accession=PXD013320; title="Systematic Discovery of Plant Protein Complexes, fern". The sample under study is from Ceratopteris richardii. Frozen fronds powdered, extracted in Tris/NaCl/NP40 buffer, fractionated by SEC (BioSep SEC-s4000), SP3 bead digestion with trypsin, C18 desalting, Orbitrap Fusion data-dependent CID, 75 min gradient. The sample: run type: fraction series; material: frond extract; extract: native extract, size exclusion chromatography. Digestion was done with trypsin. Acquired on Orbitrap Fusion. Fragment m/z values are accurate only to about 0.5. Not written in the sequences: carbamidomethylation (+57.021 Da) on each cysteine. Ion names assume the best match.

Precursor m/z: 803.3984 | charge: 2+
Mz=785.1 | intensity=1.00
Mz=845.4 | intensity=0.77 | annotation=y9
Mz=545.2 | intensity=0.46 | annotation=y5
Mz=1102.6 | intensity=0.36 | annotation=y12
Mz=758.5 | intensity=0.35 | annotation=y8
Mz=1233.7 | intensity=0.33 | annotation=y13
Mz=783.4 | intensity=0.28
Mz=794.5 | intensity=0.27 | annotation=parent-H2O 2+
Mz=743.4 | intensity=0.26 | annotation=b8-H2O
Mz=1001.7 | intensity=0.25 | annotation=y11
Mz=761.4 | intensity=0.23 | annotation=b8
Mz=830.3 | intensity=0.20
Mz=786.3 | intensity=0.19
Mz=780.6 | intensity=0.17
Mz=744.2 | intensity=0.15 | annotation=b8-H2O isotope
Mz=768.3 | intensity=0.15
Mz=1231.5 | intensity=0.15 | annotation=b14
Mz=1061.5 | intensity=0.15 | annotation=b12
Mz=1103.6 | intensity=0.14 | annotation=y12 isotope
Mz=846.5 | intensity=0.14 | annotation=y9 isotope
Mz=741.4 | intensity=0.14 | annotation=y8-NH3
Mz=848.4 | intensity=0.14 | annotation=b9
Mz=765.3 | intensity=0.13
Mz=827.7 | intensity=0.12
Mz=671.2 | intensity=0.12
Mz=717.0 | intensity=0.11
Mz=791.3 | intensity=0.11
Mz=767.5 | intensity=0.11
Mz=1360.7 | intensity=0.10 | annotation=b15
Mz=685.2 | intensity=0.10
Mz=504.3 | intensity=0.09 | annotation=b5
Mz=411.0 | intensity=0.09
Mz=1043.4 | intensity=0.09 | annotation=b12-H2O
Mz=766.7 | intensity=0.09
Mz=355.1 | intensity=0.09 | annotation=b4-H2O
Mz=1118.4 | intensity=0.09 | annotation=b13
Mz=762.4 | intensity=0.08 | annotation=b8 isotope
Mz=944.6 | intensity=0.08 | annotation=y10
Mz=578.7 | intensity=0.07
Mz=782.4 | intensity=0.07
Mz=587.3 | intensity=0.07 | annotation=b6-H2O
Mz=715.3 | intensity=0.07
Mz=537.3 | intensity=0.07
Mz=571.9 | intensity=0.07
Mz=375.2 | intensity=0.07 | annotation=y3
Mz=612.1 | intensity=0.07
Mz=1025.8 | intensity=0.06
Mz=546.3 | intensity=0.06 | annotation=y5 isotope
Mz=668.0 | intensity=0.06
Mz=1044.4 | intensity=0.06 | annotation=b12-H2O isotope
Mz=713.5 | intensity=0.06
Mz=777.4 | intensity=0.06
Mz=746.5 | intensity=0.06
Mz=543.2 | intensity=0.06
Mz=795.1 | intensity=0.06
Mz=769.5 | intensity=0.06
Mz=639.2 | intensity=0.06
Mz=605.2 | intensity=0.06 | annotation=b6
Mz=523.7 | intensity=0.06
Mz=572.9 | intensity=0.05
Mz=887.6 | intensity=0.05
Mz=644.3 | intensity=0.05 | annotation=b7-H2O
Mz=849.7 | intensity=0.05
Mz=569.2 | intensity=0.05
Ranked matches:
- DGSIMTGVSGGVGLEAR, 0.99
Mods: none | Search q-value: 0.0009 | Organism: Ceratopteris richardii | Measured neutral mass: 1604.782 Da